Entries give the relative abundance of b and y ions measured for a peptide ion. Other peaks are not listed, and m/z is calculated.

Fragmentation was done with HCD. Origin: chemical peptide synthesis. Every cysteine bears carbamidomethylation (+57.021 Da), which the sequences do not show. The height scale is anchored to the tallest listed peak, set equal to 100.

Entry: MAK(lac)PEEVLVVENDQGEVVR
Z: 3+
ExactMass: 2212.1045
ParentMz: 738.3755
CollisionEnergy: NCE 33
mass_to_charge: [175.12, 274.19, 373.26, 403.20, 429.21, 485.75, 502.30, 559.32, 629.30, 687.38, 758.34, 802.41, 857.41, 916.45, 970.47, 970.49, 1045.49, 1069.56, 1144.56, 1243.63]
intensity: [70, 25, 26, 50, 9, 13, 8, 42, 10, 77, 46, 30, 66, 89, 56, 56, 100, 11, 88, 36]
annotation: ["y(1)", "y(2)", "y(3)", "b(3)", "b(7) 2+", "b(8) 2+", "y(4)", "y(5)", "b(5)", "y(6)", "b(6)", "y(7)", "b(7)", "y(8)", "b(17) 2+", "b(8)", "y(9)", "b(9)", "y(10)", "y(11)"]

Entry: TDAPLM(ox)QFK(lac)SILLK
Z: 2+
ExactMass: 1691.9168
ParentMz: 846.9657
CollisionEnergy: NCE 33
mass_to_charge: [147.11, 217.08, 260.20, 288.12, 373.28, 385.17, 486.36, 498.26, 573.40, 598.34, 654.88, 703.41, 738.93, 773.51, 920.58, 1048.64, 1195.68, 1308.76, 1405.81]
intensity: [77, 100, 72, 26, 61, 20, 21, 9, 48, 24, 7, 90, 19, 41, 58, 55, 52, 17, 19]
annotation: ["y(1)", "b(2)", "y(2)", "b(3)", "y(3)", "b(4)", "y(4)", "b(5)", "y(5)", "y(9) 2+", "y(10) 2+", "y(11) 2+", "y(12) 2+", "y(6)", "y(7)", "y(8)", "y(9)", "y(10)", "y(11)"]

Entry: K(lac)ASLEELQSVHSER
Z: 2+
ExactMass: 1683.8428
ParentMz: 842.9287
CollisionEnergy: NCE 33
mass_to_charge: [175.12, 272.16, 304.16, 359.19, 391.19, 472.28, 528.25, 601.32, 607.29, 627.32, 663.84, 707.35, 714.35, 730.36, 842.41, 843.45, 955.50, 1084.54, 1213.58, 1294.66, 1326.66, 1413.70, 1484.73]
intensity: [27, 41, 6, 60, 26, 8, 49, 6, 3, 19, 3, 6, 48, 6, 100, 74, 43, 69, 71, 4, 30, 83, 24]
annotation: ["y(1)", "b(2)", "y(2)", "b(3)", "y(3)", "b(4)", "y(4)", "b(5)", "y(10) 2+", "y(5)", "y(11) 2+", "y(12) 2+", "y(6)", "b(6)", "y(7)", "b(7)", "y(8)", "y(9)", "y(10)", "b(11)", "y(11)", "y(12)", "y(13)"]

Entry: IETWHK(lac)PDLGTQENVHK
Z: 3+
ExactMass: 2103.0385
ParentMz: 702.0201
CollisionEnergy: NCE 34
mass_to_charge: [147.11, 243.13, 284.17, 344.18, 383.24, 428.22, 497.28, 619.31, 625.31, 626.33, 667.32, 719.37, 787.90, 855.43, 867.44, 912.45, 931.46, 1025.54, 1079.52, 1192.60, 1237.62, 1437.73]
intensity: [48, 100, 86, 18, 16, 22, 29, 21, 54, 56, 25, 11, 18, 23, 63, 83, 17, 26, 45, 10, 98, 15]
annotation: ["y(1)", "b(2)", "y(2)", "b(3)", "y(3)", "y(7) 2+", "y(4)", "y(11) 2+", "b(10) 2+", "y(5)", "b(5)", "y(12) 2+", "y(13) 2+", "y(7)", "b(6)", "y(8)", "y(15) 2+", "y(9)", "b(8)", "b(9)", "y(11)", "y(12)"]

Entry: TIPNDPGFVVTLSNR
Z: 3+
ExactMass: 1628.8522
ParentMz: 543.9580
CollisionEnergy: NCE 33
mass_to_charge: [175.12, 215.14, 289.16, 345.20, 376.19, 489.28, 545.31, 590.33, 689.39, 695.34, 708.37, 788.46, 842.40, 935.53, 941.47, 992.55, 1040.54, 1089.61, 1204.63, 1318.68]
intensity: [29, 22, 8, 2, 38, 36, 6, 100, 70, 4, 6, 20, 8, 3, 4, 6, 6, 46, 6, 4]
annotation: ["y(1)", "b(2)", "y(2)", "y(6) 2+", "y(3)", "y(4)", "y(10) 2+", "y(5)", "y(6)", "b(7)", "y(13) 2+", "y(7)", "b(8)", "y(8)", "b(9)", "y(9)", "b(10)", "y(10)", "y(11)", "y(12)"]

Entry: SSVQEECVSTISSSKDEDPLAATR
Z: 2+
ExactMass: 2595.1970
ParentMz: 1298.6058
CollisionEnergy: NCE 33
mass_to_charge: [175.12, 628.38, 872.45, 1202.60, 1289.63, 1376.67, 1489.75, 1677.83]
intensity: [7, 100, 14, 9, 15, 25, 10, 15]
annotation: ["y(1)", "y(6)", "y(8)", "y(11)", "y(12)", "y(13)", "y(14)", "y(16)"]

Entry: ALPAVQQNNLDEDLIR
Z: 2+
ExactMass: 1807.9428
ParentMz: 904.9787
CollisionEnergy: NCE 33
mass_to_charge: [175.12, 185.13, 282.18, 288.20, 353.22, 401.29, 452.29, 516.31, 645.36, 760.38, 812.92, 873.47, 987.51, 1101.55, 1229.61, 1357.67, 1456.74, 1527.78, 1624.83]
intensity: [57, 10, 21, 15, 31, 48, 9, 17, 51, 43, 77, 30, 49, 96, 81, 100, 47, 19, 16]
annotation: ["y(1)", "b(2)", "b(3)", "y(2)", "b(4)", "y(3)", "b(5)", "y(4)", "y(5)", "y(6)", "y(14) 2+", "y(7)", "y(8)", "y(9)", "y(10)", "y(11)", "y(12)", "y(13)", "y(14)"]

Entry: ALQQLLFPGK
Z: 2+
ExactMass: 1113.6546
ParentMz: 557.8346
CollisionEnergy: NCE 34
mass_to_charge: [147.11, 185.13, 204.13, 301.19, 313.19, 441.25, 448.26, 554.33, 561.34, 667.41, 674.42, 802.48, 930.54]
intensity: [9, 13, 12, 100, 9, 5, 42, 5, 12, 2, 14, 13, 8]
annotation: ["y(1)", "b(2)", "y(2)", "y(3)", "b(3)", "b(4)", "y(4)", "b(5)", "y(5)", "b(6)", "y(6)", "y(7)", "y(8)"]